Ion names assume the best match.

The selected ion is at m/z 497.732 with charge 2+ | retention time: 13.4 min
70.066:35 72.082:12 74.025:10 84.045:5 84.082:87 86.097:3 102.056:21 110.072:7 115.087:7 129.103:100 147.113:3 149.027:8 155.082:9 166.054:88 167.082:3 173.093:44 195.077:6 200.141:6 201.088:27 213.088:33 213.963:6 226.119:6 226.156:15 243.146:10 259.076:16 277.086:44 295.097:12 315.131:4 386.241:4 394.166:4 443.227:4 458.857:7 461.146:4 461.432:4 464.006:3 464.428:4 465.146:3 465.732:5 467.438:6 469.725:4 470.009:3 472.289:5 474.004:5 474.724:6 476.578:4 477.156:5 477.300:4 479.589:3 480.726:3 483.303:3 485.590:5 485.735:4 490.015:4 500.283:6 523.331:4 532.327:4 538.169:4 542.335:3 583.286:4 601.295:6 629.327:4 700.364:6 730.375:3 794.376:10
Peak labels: 166.05 -> y1 | 295.10 -> y2 | 394.17 -> y3 | 794.38 -> y7 | 201.09 -> b2 | 315.13 -> b3 | 443.23 -> b4 | 601.30 -> b6 | 700.36 -> b7 | 277.09 -> y2-H2O | 730.38 -> y7-CH4SO | 583.29 -> b6-H2O | 173.09 -> a2 | 465.73 -> prec-CH4SO^2 | 386.24 -> int KSAV | 72.08 -> immonium V | 84.05 -> immonium E-H2O | 84.08 -> immonium K-NH3 | 102.06 -> immonium E
Putative peptide: AENKSAVEM(ox) (0.99)
Explained intensity: 49%
Bond coverage: 6 of 8
Source protein: Tafazzin (TAFAZZIN, Q16635)
Protein positions: 224-232
Protein's organism: Homo sapiens
Measured neutral mass: 993.449 Da

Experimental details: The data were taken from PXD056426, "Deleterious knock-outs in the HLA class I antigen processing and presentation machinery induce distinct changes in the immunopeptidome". The biological source of the sample is Homo sapiens. Sample details: strain: HAP1; material: cultured cells; extract: HLA class I immunopeptides (W6/32 immunoprecipitation). Digestion protocol: none (no protease). Note that the data were acquired on Q Exactive HF with HCD fragmentation.